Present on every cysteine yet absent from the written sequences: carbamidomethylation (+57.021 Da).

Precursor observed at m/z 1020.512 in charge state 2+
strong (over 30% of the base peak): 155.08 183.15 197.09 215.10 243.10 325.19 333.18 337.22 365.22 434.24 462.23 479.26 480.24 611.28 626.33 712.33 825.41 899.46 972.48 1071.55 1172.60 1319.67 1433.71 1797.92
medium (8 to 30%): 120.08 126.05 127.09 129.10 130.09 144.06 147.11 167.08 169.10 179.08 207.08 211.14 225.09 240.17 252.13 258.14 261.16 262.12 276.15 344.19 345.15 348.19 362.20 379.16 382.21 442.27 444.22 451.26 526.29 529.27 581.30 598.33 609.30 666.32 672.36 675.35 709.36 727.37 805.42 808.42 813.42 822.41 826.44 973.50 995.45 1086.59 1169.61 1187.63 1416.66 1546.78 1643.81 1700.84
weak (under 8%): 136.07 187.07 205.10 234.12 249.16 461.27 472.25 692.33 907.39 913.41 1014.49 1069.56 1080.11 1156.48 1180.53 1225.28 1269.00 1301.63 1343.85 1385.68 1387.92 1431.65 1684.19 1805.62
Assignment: [Acetyl]-EAPGPINFTVFLTMFGEK
Assignment confidence: secure, 99%
Modifications: acetylation on the N-terminus | Monoisotopic mass: 2039.0074 Da | Neutral mass: 2039.009 Da | Order taken from the database: E1-A2, P3-P5
Identified fragments: y1 (147.11), y2 (276.15), y3 (333.18), y4 (480.24), y5 (611.28), y6 (712.33), y7 (825.41), y8 (972.48), y9 (1071.55), y10 (1172.60), y11 (1319.67), y12 (1433.71), y13 (1546.78), y16 (1797.92), y16^2 (899.46), b2 (243.10), y1-18 (129.10), y1-17 (130.09), y2-18 (258.14), y4-18 (462.23), y14-18^2 (813.42), b2-18 (225.09), b4-18 (379.16), a1 (144.06), a2 (215.10), internal PG-28 (127.09), internal PG (155.08), internal AP (169.10), internal PI-28 (183.15), internal GE (187.07), internal FG (205.10), internal PI (211.14), internal NF-28 (234.12), internal PGP (252.13), internal FL (261.16), internal NF (262.12), internal PIN (325.19), internal FLT-18 (344.19), internal FTV (348.19), internal FLT (362.20), internal PGPI (365.22), internal GPIN (382.21), internal PINF (472.25), internal PGPIN (479.26), internal PGPINF (626.33), imm F (120.08)

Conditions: The biological material was derived from Homo sapiens. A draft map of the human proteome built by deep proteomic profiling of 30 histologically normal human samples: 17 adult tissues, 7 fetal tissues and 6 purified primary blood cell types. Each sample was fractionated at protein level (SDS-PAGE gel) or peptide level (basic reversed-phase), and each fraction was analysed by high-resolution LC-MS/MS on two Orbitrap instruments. Digest: trypsin. The technique used to fragment the peptides was HCD.